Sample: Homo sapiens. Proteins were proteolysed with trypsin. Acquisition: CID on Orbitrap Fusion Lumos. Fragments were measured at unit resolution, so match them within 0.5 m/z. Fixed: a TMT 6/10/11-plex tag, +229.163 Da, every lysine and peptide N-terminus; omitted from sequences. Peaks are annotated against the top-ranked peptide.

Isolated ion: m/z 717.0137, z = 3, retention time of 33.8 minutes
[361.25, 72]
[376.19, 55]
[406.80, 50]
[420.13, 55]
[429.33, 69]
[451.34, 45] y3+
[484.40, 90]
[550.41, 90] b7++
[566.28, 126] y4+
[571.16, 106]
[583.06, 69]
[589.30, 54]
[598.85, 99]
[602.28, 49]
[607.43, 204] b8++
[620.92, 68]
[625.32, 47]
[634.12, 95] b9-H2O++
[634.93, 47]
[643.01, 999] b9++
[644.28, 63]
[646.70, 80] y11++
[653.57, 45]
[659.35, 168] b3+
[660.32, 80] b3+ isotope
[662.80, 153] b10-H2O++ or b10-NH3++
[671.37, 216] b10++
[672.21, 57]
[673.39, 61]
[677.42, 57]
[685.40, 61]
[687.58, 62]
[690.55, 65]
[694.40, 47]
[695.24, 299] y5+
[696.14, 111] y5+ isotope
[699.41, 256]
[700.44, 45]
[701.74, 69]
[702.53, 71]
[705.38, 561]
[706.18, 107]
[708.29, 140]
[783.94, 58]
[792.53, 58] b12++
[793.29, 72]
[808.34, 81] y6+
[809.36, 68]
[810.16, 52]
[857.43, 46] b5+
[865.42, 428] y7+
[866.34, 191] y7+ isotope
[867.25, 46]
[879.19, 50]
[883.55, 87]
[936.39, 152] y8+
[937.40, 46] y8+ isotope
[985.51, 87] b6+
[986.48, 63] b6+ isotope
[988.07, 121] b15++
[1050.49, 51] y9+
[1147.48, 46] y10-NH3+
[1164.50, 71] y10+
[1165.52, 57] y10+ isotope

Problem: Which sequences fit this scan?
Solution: WENPTQNNAGLEDFER, probability 0.99

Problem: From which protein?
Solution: cAMP-dependent protein kinase catalytic subunit beta (PRKACB, P22694), residues 31 to 46.

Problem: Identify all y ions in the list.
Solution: y3, y4, y5, y6, y7, y8, y9, y10 and y11.